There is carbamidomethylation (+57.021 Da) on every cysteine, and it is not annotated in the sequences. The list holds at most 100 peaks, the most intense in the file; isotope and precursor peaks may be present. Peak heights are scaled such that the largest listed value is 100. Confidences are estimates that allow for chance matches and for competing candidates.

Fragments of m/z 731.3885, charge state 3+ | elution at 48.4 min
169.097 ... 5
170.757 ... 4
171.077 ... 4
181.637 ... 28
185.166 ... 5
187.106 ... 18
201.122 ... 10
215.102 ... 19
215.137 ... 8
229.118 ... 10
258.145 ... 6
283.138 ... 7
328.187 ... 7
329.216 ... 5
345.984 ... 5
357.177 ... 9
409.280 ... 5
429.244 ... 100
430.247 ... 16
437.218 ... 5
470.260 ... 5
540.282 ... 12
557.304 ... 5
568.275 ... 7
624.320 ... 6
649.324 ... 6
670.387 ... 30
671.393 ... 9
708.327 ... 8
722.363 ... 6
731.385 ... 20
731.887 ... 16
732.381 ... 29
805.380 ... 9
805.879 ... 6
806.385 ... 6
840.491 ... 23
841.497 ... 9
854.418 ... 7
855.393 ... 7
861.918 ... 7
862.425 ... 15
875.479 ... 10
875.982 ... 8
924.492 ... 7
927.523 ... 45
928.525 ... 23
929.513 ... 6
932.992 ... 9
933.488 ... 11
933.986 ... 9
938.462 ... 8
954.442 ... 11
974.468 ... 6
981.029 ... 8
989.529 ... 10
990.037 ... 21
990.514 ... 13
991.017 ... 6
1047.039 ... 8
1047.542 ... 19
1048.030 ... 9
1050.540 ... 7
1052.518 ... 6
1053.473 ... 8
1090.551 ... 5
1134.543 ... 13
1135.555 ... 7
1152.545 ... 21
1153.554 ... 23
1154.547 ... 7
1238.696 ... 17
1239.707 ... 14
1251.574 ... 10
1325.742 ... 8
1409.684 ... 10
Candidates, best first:
1. VDLDSTVHSPTISGLLQPGQK [99%]
Monoisotopic mass: 2191.1485 Da | Precursor error: -2.2 ppm | From protein: Manganese resistance protein MNR2 (MNR2, P35724) | Protein positions: 416-436 | Measured neutral mass: 2191.144 Da
Fragment matches: 429.244 is y4, 557.304 is y5, 670.387 is y6, 840.491 is y8, 927.523 is y9, 1238.696 is y12, 1325.742 is y13, 875.479 is y17(2+), 932.992 is y18(2+), 989.529 is y19(2+), 1047.039 is y20(2+), 215.102 is b2, 328.187 is b3, 954.442 is b9, 1152.545 is b11, 1409.684 is b14, 258.145 is y2-NH3, 540.282 is y5-NH3, 924.492 is y18-NH3(2+), 981.029 is y19-NH3(2+), 1134.543 is b11-H2O, 624.320 is b12-H2O(2+), 187.106 is a2, 731.385 is prec(3+), 201.122 is int. TV, 215.137 is int. TI, 229.118 is int. DL, 283.138 is int. QPG, 430.247 is y4 13C, 671.393 is y6 13C, 841.497 is y8 13C, 875.982 is y17(2+) 13C, 928.525 is y9 13C, 933.488 is y18(2+) 13C, 933.986 is y18(2+) 13C2, 990.037 is y19(2+) 13C, 1047.542 is y20(2+) 13C, 1135.555 is b11-H2O 13C, 1153.554 is b11 13C, 1239.707 is y12 13C

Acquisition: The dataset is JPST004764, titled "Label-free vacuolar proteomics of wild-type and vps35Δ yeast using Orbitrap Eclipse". Species of origin: Saccharomyces cerevisiae. Sample details: strain: BY4741; material: isolated vacuoles; genotype: vps35 deletion; time: stationary phase. Enzymatic digestion was performed using trypsin. Run on Orbitrap Eclipse, fragmented with HCD.